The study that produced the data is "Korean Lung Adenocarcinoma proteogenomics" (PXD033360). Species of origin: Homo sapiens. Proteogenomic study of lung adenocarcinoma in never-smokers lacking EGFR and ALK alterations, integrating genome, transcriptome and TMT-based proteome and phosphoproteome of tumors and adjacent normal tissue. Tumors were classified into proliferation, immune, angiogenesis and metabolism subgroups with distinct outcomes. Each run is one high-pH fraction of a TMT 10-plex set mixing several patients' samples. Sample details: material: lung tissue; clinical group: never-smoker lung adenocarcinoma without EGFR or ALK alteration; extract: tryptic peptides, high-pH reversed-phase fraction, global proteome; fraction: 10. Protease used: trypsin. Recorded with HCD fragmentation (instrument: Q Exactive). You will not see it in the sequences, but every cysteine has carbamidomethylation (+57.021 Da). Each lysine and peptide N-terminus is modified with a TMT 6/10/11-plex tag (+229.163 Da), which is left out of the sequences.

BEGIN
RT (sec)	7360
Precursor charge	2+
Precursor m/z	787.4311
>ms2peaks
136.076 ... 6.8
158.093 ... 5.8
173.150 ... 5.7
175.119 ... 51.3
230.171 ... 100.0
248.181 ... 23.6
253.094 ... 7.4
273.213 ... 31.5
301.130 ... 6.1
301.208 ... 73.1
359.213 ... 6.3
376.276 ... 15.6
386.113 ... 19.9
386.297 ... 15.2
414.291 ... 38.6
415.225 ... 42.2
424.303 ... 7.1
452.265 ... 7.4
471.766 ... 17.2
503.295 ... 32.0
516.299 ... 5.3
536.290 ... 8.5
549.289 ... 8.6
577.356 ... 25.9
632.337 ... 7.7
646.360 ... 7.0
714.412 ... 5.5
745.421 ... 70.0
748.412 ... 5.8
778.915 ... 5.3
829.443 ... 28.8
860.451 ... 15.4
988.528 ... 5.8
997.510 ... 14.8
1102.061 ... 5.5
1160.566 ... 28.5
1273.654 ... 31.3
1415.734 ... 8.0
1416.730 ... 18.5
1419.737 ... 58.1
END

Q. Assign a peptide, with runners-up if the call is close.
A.
#1 AIYHDLEQSIR (confidence 99%)

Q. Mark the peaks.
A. 175.119: y1 | 503.295: y4 | 632.337: y5 | 745.421: y6 | 860.451: y7 | 997.510: y8 | 1160.566: y9 | 1273.654: y10 | 301.208: b1 | 414.291: b2 | 577.356: b3 | 714.412: b4 | 829.443: b5 | 415.225: b5 2+ | 471.766: b6 2+ | 536.290: b7 2+ | 158.093: y1-NH3 | 273.213: a1 | 386.297: a2 | 778.915: precursor-NH3 2+ | 253.094: internal-HD | 301.130: internal-YH | 136.076: Imm-Y | 230.171: whole tag

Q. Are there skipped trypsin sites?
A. None were missed.

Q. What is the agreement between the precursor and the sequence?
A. The calculated m/z is 787.4304, so the error is +0.9 ppm.